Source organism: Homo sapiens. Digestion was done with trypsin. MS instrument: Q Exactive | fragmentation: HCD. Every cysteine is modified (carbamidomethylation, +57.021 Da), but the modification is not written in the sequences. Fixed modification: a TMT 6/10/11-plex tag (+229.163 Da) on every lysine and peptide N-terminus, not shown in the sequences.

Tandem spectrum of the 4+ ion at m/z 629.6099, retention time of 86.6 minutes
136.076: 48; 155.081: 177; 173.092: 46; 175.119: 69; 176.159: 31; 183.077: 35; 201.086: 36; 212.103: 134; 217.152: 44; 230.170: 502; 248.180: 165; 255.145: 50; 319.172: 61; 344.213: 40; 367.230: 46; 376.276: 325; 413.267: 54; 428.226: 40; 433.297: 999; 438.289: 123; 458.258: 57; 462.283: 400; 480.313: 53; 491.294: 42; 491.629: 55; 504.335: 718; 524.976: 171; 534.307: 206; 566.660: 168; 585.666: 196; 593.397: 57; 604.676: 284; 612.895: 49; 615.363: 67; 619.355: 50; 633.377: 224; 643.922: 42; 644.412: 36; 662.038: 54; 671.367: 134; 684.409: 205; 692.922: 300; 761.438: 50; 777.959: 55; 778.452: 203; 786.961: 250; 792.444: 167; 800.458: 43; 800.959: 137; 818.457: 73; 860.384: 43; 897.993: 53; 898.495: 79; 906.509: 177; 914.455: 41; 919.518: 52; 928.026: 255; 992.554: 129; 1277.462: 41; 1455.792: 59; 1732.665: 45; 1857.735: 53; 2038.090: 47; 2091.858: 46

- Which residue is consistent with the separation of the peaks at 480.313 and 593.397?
  The difference is 113.084, which corresponds to leucine or isoleucine (L/I), residue mass 113.084.

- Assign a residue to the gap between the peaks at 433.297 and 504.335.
  A difference of 71.038 is observed; it matches alanine (A), residue mass 71.037.

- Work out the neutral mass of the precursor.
  Computed: 2514.410 Da. Method: (m/z − 1.00728) × 4.

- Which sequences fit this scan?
  HLLRPRPGLDSEPGGAEAGK
Confidence in the match: high, 99%

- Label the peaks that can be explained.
  155.08 is int(PG), 173.09 is int(AE-CO), 183.08 is int(AE-H2O), 201.09 is int(AE), 212.10 is int(PGG), 217.15 is y2++, 230.17 is cleaved tag, 367.23 is b1, 376.28 is y1, 433.30 is y2, 458.26 is y8++, 462.28 is b10+++, 480.31 is b2, 491.29 is b11+++, 491.63 is b11+++ 13C, 504.34 is y3, 534.31 is b12+++, 566.66 is b13+++, 585.67 is b14+++, 593.40 is b3, 604.68 is b15+++, 615.36 is y4-H2O, 633.38 is y4, 671.37 is b17+++, 684.41 is b10-NH3++, 692.92 is b10++, 761.44 is y6, 792.44 is b12-NH3++, 800.96 is b12++, 818.46 is y7, 897.99 is b15-NH3++, 898.50 is b15-NH3++ 13C, 906.51 is b15++

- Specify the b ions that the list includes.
  b1, b2, b3, b10, b11, b12, b13, b14, b15 and b17.